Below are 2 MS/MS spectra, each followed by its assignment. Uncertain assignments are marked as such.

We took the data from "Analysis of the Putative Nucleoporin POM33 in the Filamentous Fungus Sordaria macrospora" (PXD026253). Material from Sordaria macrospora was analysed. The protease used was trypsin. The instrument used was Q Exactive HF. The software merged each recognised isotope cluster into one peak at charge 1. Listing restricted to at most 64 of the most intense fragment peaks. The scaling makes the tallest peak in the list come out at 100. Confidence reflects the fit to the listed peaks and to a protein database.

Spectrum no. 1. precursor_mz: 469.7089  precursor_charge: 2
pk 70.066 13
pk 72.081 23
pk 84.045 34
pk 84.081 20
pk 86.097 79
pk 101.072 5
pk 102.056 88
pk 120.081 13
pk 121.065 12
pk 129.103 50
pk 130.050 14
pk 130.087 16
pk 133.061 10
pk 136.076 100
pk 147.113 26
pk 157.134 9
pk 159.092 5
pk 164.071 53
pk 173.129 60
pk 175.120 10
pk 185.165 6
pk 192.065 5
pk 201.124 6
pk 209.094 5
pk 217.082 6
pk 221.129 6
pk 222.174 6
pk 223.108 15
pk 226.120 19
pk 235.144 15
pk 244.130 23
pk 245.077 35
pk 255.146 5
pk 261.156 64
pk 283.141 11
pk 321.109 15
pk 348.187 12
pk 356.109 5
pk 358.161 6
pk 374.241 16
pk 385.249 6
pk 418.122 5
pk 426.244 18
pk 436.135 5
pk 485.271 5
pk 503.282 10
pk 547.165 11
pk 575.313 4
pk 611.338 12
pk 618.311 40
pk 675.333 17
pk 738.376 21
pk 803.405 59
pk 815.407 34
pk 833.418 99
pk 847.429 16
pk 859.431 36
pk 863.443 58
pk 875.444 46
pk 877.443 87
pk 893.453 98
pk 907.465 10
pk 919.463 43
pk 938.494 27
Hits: {"[+27.9949]-YEDEINK": "80%"}
Matched peaks: 84.045 -> imm. E-H2O; 84.081 -> imm. K-NH3; 86.097 -> imm. L/I; 102.056 -> imm. E; 129.103 -> y1-H2O; 130.087 -> y1-NH3; 136.076 -> imm. Y; 147.113 -> y1; 164.071 -> a1; 192.065 -> b1; 244.130 -> y2-NH3; 261.156 -> y2; 321.109 -> b2; 358.161 -> int(DEI); 374.241 -> y3; 418.122 -> b3-H2O; 436.135 -> b3; 485.271 -> y4-H2O; 503.282 -> y4; 547.165 -> b4-H2O; 618.311 -> y5

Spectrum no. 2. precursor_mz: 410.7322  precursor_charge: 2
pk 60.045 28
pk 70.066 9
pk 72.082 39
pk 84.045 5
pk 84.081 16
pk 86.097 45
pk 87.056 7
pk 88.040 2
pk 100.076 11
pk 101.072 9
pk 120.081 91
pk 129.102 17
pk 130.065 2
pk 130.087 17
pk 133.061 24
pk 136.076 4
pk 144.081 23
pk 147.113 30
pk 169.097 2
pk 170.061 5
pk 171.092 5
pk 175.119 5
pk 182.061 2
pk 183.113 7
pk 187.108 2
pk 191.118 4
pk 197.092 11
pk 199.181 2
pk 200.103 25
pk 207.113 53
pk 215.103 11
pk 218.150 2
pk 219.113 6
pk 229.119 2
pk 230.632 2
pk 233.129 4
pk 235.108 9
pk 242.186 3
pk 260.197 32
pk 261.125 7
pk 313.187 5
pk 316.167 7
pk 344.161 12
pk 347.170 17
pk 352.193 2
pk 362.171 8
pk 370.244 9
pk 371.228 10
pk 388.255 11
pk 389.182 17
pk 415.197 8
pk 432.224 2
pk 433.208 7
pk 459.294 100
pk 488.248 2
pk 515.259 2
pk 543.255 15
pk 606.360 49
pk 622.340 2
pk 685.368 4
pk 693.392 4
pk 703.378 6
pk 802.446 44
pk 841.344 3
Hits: {"[+27.9949]-VSFAQIK": "80%", "VS[+27.9949]FAQIK": "10%"}
The fragments leave the site open.
Matched peaks, taking the likeliest candidate: 60.045 -> imm. S; 72.082 -> imm. V; 84.045 -> imm. Q-NH3; 84.081 -> imm. K-NH3; 86.097 -> imm. L/I; 100.076 -> a1; 101.072 -> imm. Q; 120.081 -> imm. F; 129.102 -> y1-H2O; 130.087 -> y1-NH3; 147.113 -> y1; 187.108 -> a2; 191.118 -> int(FA-CO); 197.092 -> b2-H2O; 200.103 -> int(AQ); 207.113 -> int(SF-CO); 215.103 -> b2; 219.113 -> int(FA); 235.108 -> int(SF); 242.186 -> y2-H2O; 260.197 -> y2; 313.187 -> int(AQI); 344.161 -> b3-H2O; 347.170 -> int(FAQ); 362.171 -> b3; 370.244 -> y3-H2O; 371.228 -> y3-NH3; 388.255 -> y3; 415.197 -> b4-H2O; 433.208 -> b4; 459.294 -> y4; 543.255 -> b5-H2O; 606.360 -> y5; 693.392 -> y6